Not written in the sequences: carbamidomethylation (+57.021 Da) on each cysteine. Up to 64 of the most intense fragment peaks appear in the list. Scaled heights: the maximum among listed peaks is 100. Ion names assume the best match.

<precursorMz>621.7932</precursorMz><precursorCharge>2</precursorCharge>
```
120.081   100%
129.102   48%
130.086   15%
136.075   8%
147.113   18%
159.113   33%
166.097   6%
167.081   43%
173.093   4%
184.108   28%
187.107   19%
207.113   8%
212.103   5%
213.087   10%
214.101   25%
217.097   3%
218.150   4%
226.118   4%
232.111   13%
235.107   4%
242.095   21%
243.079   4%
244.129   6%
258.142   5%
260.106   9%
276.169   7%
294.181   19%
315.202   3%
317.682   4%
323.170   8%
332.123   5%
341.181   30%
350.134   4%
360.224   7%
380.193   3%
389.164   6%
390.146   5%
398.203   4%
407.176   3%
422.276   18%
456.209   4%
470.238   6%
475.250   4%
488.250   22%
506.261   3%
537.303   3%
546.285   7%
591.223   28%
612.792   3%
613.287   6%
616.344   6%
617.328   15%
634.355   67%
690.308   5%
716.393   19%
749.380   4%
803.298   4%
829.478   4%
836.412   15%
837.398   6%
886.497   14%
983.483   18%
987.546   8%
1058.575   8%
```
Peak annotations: imm F at 120.081 | y(1)-H2O+ at 129.102 | y(1)-NH3+ at 130.086 | y(1)+ at 147.113 | internal-FS-CO at 207.113 | internal-DP at 213.087 | internal-FS-H2O at 217.097 | a(2)+ at 232.111 | internal-FS at 235.107 | b(2)-H2O+ at 242.095 | b(2)-NH3+ at 243.079 | internal-DK at 244.129 | b(2)+ at 260.106 | y(2)-H2O+ at 276.169 | y(2)+ at 294.181 | y(5)++ at 317.682 | internal-FSD-H2O at 332.123 | internal-PDK at 341.181 | internal-FSD at 350.134 | b(3)-H2O+ at 389.164 | b(3)-NH3+ at 390.146 | b(3)+ at 407.176 | y(3)+ at 422.276 | internal-DPDK at 456.209 | internal-PDKF at 488.250 | y(4)+ at 537.303 | b(5)-H2O+ at 591.223 | parent-H2O++ at 612.792 | y(5)-H2O+ at 616.344 | y(5)-NH3+ at 617.328 | y(5)+ at 634.355 | y(6)+ at 749.380 | b(7)-H2O+ at 803.298 | y(7)+ at 836.412 | y(8)+ at 983.483
Assignment: QMFSDPDKFK 99%
Chemical formula: C56H83N13O17S
Precursor error: -2.6 ppm
Intensity explained: 65%
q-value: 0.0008
Observed mass: 1241.572 Da

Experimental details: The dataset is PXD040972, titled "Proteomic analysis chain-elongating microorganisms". Cell pellets lysed by bead beating in TEAB/NaDOC/B-PER, TCA precipitation, reduction, alkylation, trypsin digestion, HLB SPE; nanoLC C18 (EASY-nLC 1200) with Q Exactive Plus Orbitrap, DDA top 10, label-free quantification. The sample: organism: Clostridium kluyveri-dominated enrichment culture; material: cell pellet; medium: mineral medium. Protease for the digest: trypsin. MS2 fragmentation method: HCD.